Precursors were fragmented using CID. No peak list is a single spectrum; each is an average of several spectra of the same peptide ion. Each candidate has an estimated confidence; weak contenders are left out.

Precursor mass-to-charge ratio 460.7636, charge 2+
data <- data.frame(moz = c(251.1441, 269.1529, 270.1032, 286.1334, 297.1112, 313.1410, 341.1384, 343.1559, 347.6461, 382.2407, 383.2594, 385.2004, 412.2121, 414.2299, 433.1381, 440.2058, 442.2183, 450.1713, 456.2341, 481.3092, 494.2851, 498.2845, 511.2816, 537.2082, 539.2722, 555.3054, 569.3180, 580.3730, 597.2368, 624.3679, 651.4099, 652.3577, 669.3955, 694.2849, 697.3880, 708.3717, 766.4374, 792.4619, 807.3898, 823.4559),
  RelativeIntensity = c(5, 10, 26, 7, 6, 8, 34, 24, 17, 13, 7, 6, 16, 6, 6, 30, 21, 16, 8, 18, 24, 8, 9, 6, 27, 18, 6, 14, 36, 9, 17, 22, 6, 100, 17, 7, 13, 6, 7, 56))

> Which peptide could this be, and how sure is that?
PGDAVVLLH (99%)

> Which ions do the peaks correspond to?
823.4559,y8
341.1384,b4
440.2058,b5
539.2722,b6
270.1032,b3
343.1559,internal GDAV
652.3577,b7
481.3092,y4
651.4099,y6
412.2121,a5
580.3730,y5
766.4374,y7
382.2407,y3
269.1529,y2
511.2816,a6
624.3679,a7
313.1410,a4
286.1334,internal DAV
383.2594,internal AVVL
385.2004,internal DAVV
251.1441,y2-H2O

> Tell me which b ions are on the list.
b3, b4, b5, b6 and b7.

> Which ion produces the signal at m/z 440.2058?
The signal at m/z 440.2058 corresponds to b5, namely the first 5 residues (PGDAV), charge 1+.